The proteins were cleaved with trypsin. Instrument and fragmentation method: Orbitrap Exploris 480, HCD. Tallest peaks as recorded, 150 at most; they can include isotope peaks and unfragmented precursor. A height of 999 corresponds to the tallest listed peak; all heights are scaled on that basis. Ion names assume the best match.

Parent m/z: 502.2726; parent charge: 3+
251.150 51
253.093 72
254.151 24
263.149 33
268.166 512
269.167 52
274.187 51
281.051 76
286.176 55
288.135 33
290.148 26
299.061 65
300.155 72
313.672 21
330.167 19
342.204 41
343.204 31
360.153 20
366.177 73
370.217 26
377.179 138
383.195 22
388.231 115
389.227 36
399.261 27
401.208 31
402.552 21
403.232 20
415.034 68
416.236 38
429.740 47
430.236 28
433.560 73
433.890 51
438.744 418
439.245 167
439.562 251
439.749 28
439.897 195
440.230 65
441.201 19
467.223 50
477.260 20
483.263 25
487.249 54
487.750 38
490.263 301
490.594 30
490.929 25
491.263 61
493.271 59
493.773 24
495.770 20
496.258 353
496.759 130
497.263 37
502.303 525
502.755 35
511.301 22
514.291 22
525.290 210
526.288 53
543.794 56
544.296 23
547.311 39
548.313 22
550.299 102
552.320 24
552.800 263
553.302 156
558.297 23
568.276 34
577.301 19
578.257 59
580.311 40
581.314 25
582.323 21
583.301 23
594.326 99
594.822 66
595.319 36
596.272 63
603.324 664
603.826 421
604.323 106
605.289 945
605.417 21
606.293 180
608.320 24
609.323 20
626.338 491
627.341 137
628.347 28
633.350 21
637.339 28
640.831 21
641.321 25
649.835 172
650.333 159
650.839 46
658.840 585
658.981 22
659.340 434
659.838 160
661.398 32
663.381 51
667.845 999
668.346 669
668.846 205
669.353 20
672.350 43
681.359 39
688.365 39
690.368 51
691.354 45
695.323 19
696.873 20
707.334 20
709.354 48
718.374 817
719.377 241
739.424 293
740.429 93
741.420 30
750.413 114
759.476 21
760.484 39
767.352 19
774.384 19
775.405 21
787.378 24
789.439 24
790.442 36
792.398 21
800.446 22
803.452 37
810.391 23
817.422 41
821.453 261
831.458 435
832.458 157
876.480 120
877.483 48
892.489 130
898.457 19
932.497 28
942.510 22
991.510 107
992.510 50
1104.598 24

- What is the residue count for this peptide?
  13 residues in total.

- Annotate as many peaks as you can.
  667.85 (y11++); 668.35 (y11++ isotope); 603.32 (y10++); 658.84 (y11-H2O++); 626.34 (y5+); 659.34 (y11-H2O++ isotope); 603.83 (y10++ isotope); 438.74 (y7++); 496.26 (y8++); 739.42 (y6+); 552.80 (y9++); 525.29 (y4+); 668.85 (y11++ 2nd isotope); 439.25 (y7++ isotope); 659.84 (y11-H2O++ 2nd isotope); 553.30 (y9++ isotope); 627.34 (y5+ isotope); 496.76 (y8++ isotope); 876.48 (y7+); 388.23 (y3+); 991.51 (y8+); 604.32 (y10++ 2nd isotope); 740.43 (y6+ isotope); 366.18 (int(LDH)); 253.09 (int(DH)); 300.16 (b3+); 543.79 (y9-H2O++); 487.25 (y8-H2O++); 526.29 (y4+ isotope); 274.19 (y2+); 251.15 (int(HL)); 992.51 (y8+ isotope); 467.22 (int(TLDH)); 877.48 (y7+ isotope); 429.74 (y7-H2O++); 487.75 (y8-H2O++ isotope); 497.26 (y8++ 2nd isotope); 263.15 (y4++); 401.21 (b4+); 628.35 (y5+ 2nd isotope); 439.75 (y7++ 2nd isotope); 370.22 (y6++); 483.26 (y12+++); 1104.60 (y9+); 544.30 (y9-H2O++ isotope); 383.20 (b4-H2O+); 514.29 (b5+); 313.67 (y5++); 402.55 (y10+++); 669.35 (y11++ 3rd isotope); 330.17 (int(TLD))

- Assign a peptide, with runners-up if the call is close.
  {"GLETLDHLTHNVR": "good, 90%"}